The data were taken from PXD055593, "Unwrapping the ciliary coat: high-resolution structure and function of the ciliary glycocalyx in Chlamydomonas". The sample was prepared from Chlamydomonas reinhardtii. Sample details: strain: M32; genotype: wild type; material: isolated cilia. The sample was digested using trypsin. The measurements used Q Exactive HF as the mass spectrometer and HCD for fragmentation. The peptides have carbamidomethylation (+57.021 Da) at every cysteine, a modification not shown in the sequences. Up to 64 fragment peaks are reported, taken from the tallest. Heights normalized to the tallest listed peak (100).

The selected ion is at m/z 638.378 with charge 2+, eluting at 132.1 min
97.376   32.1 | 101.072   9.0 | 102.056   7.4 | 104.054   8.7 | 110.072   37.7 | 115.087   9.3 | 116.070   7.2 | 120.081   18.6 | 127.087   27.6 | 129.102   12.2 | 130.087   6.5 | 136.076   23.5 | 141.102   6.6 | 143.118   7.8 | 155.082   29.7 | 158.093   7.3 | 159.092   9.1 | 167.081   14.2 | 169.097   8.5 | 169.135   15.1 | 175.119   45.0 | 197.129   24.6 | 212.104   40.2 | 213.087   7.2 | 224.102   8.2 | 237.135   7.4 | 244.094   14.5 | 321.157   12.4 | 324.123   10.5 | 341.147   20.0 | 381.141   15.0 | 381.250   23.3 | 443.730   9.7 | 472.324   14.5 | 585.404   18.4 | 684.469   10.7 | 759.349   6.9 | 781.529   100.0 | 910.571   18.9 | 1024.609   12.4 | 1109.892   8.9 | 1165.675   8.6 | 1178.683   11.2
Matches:
- PGPNEPVIAILR (high)
Modifications: none
Chemical formula: C58H98N16O16
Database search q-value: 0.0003
Order taken from the database: A9-L11
Peak assignments: 102.056 -> immonium E | 127.087 -> a2 | 155.082 -> b2 | 158.093 -> y1-17 | 175.119 -> y1 | 341.147 -> internal PNE | 381.250 -> internal PVIA | 472.324 -> y4 | 585.404 -> y5 | 684.469 -> y6 | 781.529 -> y7 | 910.571 -> y8 | 1024.609 -> y9 | 1178.683 -> y11